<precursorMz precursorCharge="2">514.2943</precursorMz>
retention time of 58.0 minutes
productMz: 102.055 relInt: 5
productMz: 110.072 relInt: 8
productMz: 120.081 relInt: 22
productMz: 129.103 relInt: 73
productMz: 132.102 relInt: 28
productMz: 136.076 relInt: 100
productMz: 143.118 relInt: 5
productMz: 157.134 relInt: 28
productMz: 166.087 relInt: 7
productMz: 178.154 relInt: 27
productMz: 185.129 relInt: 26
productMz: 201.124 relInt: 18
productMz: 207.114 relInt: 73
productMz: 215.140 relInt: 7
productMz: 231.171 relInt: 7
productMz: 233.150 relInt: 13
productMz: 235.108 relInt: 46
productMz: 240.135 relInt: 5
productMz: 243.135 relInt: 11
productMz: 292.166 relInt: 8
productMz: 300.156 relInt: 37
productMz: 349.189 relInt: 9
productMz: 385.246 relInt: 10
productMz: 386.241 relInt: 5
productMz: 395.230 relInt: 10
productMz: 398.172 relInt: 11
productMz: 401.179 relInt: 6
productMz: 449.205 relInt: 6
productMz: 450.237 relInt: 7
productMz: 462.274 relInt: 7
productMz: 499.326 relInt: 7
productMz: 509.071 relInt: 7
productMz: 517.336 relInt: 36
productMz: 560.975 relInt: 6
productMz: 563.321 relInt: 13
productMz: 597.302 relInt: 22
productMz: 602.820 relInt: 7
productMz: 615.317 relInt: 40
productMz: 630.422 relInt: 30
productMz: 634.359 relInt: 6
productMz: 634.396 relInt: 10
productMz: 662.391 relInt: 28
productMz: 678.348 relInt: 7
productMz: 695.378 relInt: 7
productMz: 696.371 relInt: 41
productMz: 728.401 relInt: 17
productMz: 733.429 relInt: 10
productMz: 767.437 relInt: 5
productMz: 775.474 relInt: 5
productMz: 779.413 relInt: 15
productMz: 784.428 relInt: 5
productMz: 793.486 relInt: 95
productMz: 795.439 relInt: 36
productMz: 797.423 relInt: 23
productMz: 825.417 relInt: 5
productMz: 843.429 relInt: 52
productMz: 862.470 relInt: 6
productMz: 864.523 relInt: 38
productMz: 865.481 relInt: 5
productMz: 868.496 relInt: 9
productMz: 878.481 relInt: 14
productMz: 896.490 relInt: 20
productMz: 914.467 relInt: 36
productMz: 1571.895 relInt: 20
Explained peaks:
132.102  y1
231.171  y2
517.336  y5
630.422  y6
793.486  y7
864.523  y8
235.108  b2
398.172  b3
696.371  b6
797.423  b7
896.490  b8
499.326  y5-H2O
775.474  y7-H2O
779.413  b7-H2O
878.481  b8-H2O
207.114  a2
868.496  a8
201.124  int TV
386.241  int KGTV
462.274  int YLKG
136.076  Imm-Y
Rank 1: YAYLKGTVL
P(correct): 99%
PTMs: none
Monoisotopic mass: 1026.5750 Da
Backbone bonds with an ion: 7 of 8
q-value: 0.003
From protein: Nuclear receptor subfamily 0 group B member 1 (NR0B1, P51843)
Residues: 378-386
Taxon: Homo sapiens
Neutral mass: 1026.574 Da
Residues the ladder does not order: K5-G6
Probable second peptide in the scan: LADIGYKTF/2 at m/z 514.28, with y1 166.087, b2 185.129, b3 300.156, y3 395.230, y5 615.317, y6 728.401, y7 843.429, b8 862.470, y8 914.467

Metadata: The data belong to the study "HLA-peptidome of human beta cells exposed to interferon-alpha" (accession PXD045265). Sample organism: Homo sapiens. Conditions of this sample: strain: ECN90 beta-cell line; material: pancreatic beta cells; treatment: interferon-alpha; fraction: even HPLC fractions pool. No protease step here; the peptides were measured undigested. Note that the instrument was Q Exactive HF.